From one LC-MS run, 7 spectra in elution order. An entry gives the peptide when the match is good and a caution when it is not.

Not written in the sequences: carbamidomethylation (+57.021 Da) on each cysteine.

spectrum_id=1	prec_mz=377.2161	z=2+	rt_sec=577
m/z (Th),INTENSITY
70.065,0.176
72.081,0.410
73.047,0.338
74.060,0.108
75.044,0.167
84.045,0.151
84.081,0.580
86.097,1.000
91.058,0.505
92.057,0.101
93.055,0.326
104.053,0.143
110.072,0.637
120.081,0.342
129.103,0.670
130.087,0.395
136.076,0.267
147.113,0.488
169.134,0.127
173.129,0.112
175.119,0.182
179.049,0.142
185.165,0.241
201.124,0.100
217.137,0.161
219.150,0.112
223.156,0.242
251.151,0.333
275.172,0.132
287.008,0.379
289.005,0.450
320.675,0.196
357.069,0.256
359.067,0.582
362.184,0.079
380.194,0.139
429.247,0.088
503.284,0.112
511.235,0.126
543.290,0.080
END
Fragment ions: [(147.113, "y1+ +K"), (275.172, "y3+ +AG"), (503.284, "y5+ +ID"), (320.675, "y6++ +H"), (251.151, "b2+ +LH"), (129.103, "y1-H2O+"), (130.087, "y1-NH3+"), (223.156, "a2+"), (84.081, "immonium K-NH3"), (86.097, "immonium L/I"), (110.072, "immonium H")]
Suggested sequence: LHIDAGK
Match confidence: uncertain
Also possible: -

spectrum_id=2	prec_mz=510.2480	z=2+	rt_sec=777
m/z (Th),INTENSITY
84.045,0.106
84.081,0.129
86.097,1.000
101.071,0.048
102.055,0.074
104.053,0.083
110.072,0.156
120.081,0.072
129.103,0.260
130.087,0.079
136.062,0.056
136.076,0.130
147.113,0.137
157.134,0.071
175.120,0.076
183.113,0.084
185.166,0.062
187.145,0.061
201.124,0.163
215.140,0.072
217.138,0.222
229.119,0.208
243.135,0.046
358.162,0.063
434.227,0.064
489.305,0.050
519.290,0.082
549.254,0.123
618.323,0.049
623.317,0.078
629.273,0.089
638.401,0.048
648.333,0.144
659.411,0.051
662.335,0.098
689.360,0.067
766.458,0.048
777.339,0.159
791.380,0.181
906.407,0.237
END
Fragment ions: [(147.113, "y1+ +K"), (434.227, "y4+ +SAE"), (549.254, "y5+ +D"), (662.335, "y6+ +I"), (791.380, "y7+ +E"), (906.407, "y8+ +D"), (229.119, "b2+ +ID"), (358.162, "b3+ +E"), (129.103, "y1-H2O+"), (130.087, "y1-NH3+"), (201.124, "a2+"), (215.140, "EI-CO internal"), (243.135, "EI internal"), (84.045, "immonium E-H2O"), (84.081, "immonium K-NH3"), (86.097, "immonium L/I"), (102.055, "immonium E")]
Suggested sequence: IDEIDSAEK
Match confidence: secure
Also possible: -
Mods: none; Elemental formula: C42H70N10O19; Precursor mass error: -0.4 ppm

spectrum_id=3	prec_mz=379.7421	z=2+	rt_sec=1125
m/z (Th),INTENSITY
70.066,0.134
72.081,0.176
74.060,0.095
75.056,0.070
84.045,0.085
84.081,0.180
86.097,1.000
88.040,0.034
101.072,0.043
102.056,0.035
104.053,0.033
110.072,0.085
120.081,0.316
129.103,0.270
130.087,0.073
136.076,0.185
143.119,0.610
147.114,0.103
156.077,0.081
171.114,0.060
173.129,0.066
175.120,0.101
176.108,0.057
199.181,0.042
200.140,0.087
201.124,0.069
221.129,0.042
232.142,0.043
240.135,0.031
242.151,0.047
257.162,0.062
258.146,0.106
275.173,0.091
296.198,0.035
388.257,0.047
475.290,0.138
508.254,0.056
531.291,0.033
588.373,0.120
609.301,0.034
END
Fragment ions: no ion series assigned
Suggested sequence: unassigned

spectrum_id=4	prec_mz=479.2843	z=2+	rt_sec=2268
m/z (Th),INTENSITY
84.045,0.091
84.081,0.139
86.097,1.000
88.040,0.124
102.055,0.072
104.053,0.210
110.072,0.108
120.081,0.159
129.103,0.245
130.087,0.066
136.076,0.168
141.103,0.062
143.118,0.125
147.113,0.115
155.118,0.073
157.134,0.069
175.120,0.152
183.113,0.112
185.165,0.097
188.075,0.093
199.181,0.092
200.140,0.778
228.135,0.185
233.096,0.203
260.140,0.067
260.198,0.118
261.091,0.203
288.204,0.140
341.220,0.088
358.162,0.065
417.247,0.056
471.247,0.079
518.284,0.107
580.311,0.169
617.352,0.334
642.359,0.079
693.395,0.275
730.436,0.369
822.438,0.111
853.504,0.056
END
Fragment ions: [(147.113, "y1+ +K"), (260.198, "y2+ +L"), (518.284, "y4+ +EE"), (617.352, "y5+ +V"), (730.436, "y6+ +I"), (228.135, "b2+ +NL"), (341.220, "b3+ +I"), (129.103, "y1-H2O+"), (130.087, "y1-NH3+"), (200.140, "a2+"), (358.162, "VEE internal"), (471.247, "IVEE internal"), (84.045, "immonium E-H2O"), (84.081, "immonium K-NH3"), (86.097, "immonium L/I"), (102.055, "immonium E")]
Suggested sequence: NLIVEELK
Match confidence: favoured
Also possible: -

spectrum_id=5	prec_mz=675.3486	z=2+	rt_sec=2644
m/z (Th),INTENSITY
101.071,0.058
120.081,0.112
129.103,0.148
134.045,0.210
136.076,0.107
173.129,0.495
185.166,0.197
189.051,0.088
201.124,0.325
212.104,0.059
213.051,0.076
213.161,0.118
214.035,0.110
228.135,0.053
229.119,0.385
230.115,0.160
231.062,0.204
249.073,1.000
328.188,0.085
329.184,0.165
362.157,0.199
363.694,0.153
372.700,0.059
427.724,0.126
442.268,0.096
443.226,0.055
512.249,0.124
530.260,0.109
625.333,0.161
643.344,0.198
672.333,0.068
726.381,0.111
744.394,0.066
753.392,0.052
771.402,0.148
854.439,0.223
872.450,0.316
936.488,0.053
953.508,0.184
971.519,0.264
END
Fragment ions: no ion series assigned
Suggested sequence: no reliable match

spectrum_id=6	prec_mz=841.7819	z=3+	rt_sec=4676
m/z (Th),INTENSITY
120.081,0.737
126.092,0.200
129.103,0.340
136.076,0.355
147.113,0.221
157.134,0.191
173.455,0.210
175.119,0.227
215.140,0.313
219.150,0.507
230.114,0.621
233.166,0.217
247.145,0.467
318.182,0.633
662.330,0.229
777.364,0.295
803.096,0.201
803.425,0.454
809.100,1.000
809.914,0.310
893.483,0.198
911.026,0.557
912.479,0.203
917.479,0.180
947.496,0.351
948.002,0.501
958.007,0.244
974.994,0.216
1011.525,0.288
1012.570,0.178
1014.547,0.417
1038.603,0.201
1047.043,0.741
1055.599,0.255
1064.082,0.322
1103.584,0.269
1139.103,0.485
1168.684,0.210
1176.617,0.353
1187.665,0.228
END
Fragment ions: [(147.113, "y1+ +K"), (947.496, "y16++"), (1011.525, "y17++ +Q"), (1047.043, "y18++ +A"), (1103.584, "y19++ +I"), (1139.103, "y20++ +A"), (247.145, "b2+ +VF"), (318.182, "b3+ +A"), (129.103, "y1-H2O+"), (219.150, "a2+"), (120.081, "immonium F"), (136.076, "immonium Y"), (948.002, "y16++ isotope")]
Suggested sequence: VFAIAQALEEGYTIERIEELTK
Match confidence: probable
Also possible: -
Mods: none; Elemental formula: C114H183N27O37; Precursor mass error: -1.2 ppm

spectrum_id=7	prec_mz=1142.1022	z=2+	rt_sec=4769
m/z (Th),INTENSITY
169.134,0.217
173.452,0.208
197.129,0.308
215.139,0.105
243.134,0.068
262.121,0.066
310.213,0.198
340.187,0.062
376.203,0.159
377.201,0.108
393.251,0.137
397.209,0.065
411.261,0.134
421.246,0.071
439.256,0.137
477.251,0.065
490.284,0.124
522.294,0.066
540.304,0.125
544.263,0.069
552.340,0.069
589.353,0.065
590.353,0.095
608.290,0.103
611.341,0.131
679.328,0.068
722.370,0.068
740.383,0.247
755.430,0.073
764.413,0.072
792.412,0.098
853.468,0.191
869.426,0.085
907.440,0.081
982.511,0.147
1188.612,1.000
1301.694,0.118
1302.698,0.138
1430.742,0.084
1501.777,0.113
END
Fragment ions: no ion series assigned
Suggested sequence: not identified

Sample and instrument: Conditions of this sample: organism: mouse cecal microbiota; treatment: 100% U-13C glucose labelling; medium: deoxygenated M9 medium with 0.3 g/L sodium thioglycolate; setting: anaerobic incubation. Protein cleavage by trypsin. Peptides were fragmented with HCD and the spectra were recorded on Orbitrap Fusion Lumos.